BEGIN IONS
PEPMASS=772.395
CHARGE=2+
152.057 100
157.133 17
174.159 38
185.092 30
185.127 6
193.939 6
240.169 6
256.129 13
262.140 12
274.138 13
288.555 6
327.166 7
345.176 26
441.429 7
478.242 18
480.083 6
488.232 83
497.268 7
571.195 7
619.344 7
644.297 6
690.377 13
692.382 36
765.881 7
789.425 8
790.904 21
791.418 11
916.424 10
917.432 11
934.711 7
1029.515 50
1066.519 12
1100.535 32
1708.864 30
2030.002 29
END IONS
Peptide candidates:
* TTAAVALVDVN[Deamidated]PEDK | 95%
Modifications: deamidation on N11; Intensity explained: 45%; Backbone bonds with an ion: 7 of 14; Measured neutral mass: 1542.775 Da; Order taken from the database: T1-A3, V8-N11, P12-E13, D14-K15
Matched peaks: 488.232 y4; 1029.515 y9; 1100.535 y10; 185.092 b2-H2O; 345.176 b4; 157.133 int. AL-CO; 274.138 b3; 256.129 b3-H2O; 262.140 y2; 917.432 y8 M+1; 916.424 y8; 327.166 b4-H2O; 497.268 b6-H2O; 185.127 int. AL

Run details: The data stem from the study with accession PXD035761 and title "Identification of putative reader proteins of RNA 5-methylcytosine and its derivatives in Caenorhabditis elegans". Source species: Caenorhabditis elegans. Recorded for this sample: material: whole worm lysate, RNA bait pulldown; time: gravid adult; medium: NGM plates with E. coli HB101. The digestion used trypsin. Tandem mass spectra were obtained on Q Exactive. These are deconvoluted peaks, so an ion of higher charge, the precursor included, can appear at its 1+ m/z.